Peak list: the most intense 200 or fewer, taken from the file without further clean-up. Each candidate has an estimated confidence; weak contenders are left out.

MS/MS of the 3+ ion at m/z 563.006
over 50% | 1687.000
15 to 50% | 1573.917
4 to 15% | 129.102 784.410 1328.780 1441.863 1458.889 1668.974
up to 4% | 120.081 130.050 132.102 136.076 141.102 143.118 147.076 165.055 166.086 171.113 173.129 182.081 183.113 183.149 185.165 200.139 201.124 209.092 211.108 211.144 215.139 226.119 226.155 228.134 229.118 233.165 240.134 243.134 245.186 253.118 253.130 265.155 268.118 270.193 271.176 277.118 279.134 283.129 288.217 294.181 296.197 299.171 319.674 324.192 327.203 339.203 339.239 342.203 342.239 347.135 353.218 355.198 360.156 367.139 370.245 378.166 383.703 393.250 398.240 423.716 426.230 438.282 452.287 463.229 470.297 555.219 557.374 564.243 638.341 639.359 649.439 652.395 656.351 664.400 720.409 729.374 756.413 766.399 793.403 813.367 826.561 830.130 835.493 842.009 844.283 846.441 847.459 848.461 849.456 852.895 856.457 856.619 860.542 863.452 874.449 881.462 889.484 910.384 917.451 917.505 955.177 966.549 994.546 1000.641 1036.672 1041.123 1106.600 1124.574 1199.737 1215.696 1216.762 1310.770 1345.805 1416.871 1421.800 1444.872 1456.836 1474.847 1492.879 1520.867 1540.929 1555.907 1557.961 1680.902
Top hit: EVIEYARLRGIRVL
Match confidence: high, 90%
Alternative assignments: none found
Modified residues: none; Theoretical neutral mass: 1685.9941 Da; Share of listed intensity explained: 65%; Bond coverage: 8 of 13; Source protein: Beta-hexosaminidase subunit alpha (HEXA, P06865); Position in protein: 241-254; Residues the ladder does not order: Y5-R7, L8-R9, G10-R12
Fragment ions: y1 +L at 132.102, y5 at 557.374, y7 +LR at 826.561, y10 +YAR at 1216.762, y11 +E at 1345.805, y12 +I at 1458.889, y13 +V at 1557.961, b2 +EV at 229.118, b3 +I at 342.203, b12 at 1456.836, b13 +V at 1555.907, y3-NH3 at 370.245, y9-NH3 at 1036.672, y10-NH3 at 1199.737, y11-NH3 at 1328.780, y11-H2O^2 at 664.400, y12-NH3 at 1441.863, y13-NH3 at 1540.929, b2-H2O at 211.108, b3-H2O at 324.192, b12-NH3^2 at 720.409, a2 at 201.124, p at 1687.000, Imm-Y at 136.076

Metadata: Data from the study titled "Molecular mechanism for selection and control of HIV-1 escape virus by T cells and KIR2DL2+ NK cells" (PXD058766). Organisms in this study: Homo sapiens and Human immunodeficiency virus 1. Recorded for this sample: strain: CD4.221-C*12:02; material: B lymphoblastoid cells; treatment: HIV-1 NL4-3 PolV472A infection; genotype: virus Pol V472A mutant; time: 3 days post infection; extract: HLA class I peptides (W6/32 immunoprecipitation); fraction: even fraction pool. Sample preparation did not include digestion with a protease. Instrument = Q Exactive HF.